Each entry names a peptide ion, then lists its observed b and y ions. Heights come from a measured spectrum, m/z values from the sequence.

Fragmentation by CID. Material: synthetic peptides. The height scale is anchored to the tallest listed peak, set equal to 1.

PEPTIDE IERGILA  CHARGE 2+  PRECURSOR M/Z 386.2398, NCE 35
BEGIN PEAKS
203.139,0.313 [y2]
243.134,0.060 [b2]
285.174,0.060 [b5++]
341.716,0.836 [b6++]
373.245,0.015 [y4]
399.235,0.045 [b3]
456.257,0.030 [b4]
529.346,0.134 [y5]
569.341,1.000 [b5]
658.388,0.075 [y6]
682.425,0.507 [b6]
END PEAKS

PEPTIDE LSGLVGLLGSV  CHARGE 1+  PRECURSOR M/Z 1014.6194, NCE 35
BEGIN PEAKS
371.229,0.010 [b4]
470.297,0.130 [b5]
488.308,0.140 [y5]
527.319,0.250 [b6]
545.329,0.310 [y6]
640.403,0.840 [b7]
644.398,0.150 [y7]
753.487,1.000 [b8]
757.482,0.040 [y8]
810.508,0.570 [b9]
814.503,0.120 [y9]
897.540,0.630 [b10]
901.535,0.040 [y10]
END PEAKS

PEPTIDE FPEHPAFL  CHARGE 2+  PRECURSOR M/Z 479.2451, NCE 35
BEGIN PEAKS
245.128,0.070 [b2]
279.170,0.490 [y2]
340.164,0.200 [b6++]
350.207,0.020 [y3]
357.184,0.010 [y6++]
374.171,0.030 [b3]
405.711,0.410 [y7++]
413.698,1.000 [b7++]
447.260,0.510 [y4]
511.230,0.390 [b4]
584.319,0.030 [y5]
608.283,0.020 [b5]
679.320,0.730 [b6]
713.362,0.150 [y6]
810.414,0.210 [y7]
826.388,0.370 [b7]
END PEAKS

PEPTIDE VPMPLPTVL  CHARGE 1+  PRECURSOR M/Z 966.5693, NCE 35
BEGIN PEAKS
328.169,0.020 [b3]
425.222,0.010 [b4]
429.271,0.600 [y4]
538.306,0.570 [b5]
542.355,0.030 [y5]
635.359,0.020 [b6]
639.408,1.000 [y6]
736.406,0.190 [b7]
770.448,0.220 [y7]
835.475,0.980 [b8]
867.501,0.170 [y8]
END PEAKS

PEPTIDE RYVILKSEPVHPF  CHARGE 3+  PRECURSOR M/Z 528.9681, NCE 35
BEGIN PEAKS
166.086,0.013 [y1]
263.139,0.403 [y2]
298.663,0.039 [y5++]
400.198,0.026 [y3]
406.701,0.026 [y7++]
419.240,0.052 [b3]
430.771,0.039 [b7++]
470.748,0.039 [y8++]
495.293,0.091 [b8++]
499.266,0.013 [y4]
532.324,0.052 [b4]
593.353,0.078 [b10++]
596.319,0.221 [y5]
645.408,0.325 [b5]
661.883,1.000 [b11++]
710.409,0.091 [b12++]
725.362,0.039 [y6]
773.503,0.117 [b6]
812.394,0.208 [y7]
940.489,0.026 [y8]
END PEAKS

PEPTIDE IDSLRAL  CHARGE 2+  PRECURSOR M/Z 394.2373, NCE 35
BEGIN PEAKS
203.139,0.020 [y2]
229.118,0.529 [b2]
316.150,0.059 [b3]
328.690,0.020 [b6++]
359.240,0.118 [y3]
472.324,0.078 [y4]
559.356,1.000 [y5]
585.336,0.020 [b5]
656.373,0.098 [b6]
674.383,0.216 [y6]
END PEAKS

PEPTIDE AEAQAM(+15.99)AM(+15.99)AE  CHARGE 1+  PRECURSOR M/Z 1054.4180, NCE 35
BEGIN PEAKS
366.133,0.050 [y3]
437.170,0.080 [y4]
584.205,0.190 [y5]
618.255,0.200 [b6]
655.243,0.170 [y6]
689.292,0.250 [b7]
783.301,0.090 [y7]
836.328,0.700 [b8]
854.338,0.320 [y8]
907.365,1.000 [b9]
983.381,0.010 [y9]
END PEAKS

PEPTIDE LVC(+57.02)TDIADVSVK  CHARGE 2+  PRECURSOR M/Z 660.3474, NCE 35
BEGIN PEAKS
213.160,0.060 [b2]
333.213,0.100 [y3]
373.190,0.100 [b3]
432.282,0.070 [y4]
474.238,0.030 [b4]
547.309,0.120 [y5]
554.271,1.000 [y10++]
589.265,0.080 [b5]
603.805,0.050 [y11++]
618.346,0.240 [y6]
702.349,0.070 [b6]
731.430,0.150 [y7]
773.386,0.050 [b7]
846.457,0.210 [y8]
888.413,0.040 [b8]
947.504,0.300 [y9]
987.482,0.080 [b9]
1107.535,0.470 [y10]
END PEAKS